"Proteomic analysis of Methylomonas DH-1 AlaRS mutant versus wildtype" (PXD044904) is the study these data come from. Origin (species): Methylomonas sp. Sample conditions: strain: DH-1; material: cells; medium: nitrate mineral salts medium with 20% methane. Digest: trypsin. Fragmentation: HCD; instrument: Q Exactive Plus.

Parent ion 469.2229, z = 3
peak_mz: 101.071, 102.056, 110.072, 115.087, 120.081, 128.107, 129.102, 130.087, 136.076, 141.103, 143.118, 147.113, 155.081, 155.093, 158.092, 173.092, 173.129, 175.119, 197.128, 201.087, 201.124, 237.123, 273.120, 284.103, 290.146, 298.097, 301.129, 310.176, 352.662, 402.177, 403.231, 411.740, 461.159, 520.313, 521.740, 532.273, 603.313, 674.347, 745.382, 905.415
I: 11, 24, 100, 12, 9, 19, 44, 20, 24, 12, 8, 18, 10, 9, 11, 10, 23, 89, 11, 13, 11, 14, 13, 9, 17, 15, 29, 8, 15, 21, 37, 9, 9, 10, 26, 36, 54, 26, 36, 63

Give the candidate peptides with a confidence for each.
VTYHC[Carbamidomethyl]AAAEIDR
How sure: 99%

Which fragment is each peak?
175.119 (y1+), 290.146 (y2+), 403.231 (y3+), 532.273 (y4+), 603.313 (y5+), 674.347 (y6+), 745.382 (y7+), 905.415 (y8+), 521.740 (y9++), 201.124 (b2+), 402.177 (b7++), 158.092 (y1-NH3+), 273.120 (y2-NH3+), 173.129 (a2+), 173.092 (internal AE-CO), 201.087 (internal AE), 298.097 (internal HC[Carbamidomethyl]), 301.129 (internal YH), 461.159 (internal YHC[Carbamidomethyl]), 102.056 (immonium E), 110.072 (immonium H), 136.076 (immonium Y)

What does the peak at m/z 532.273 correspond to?
The peak at m/z 532.273 belongs to y4+, i.e. the last 4 residues (EIDR), charge 1+.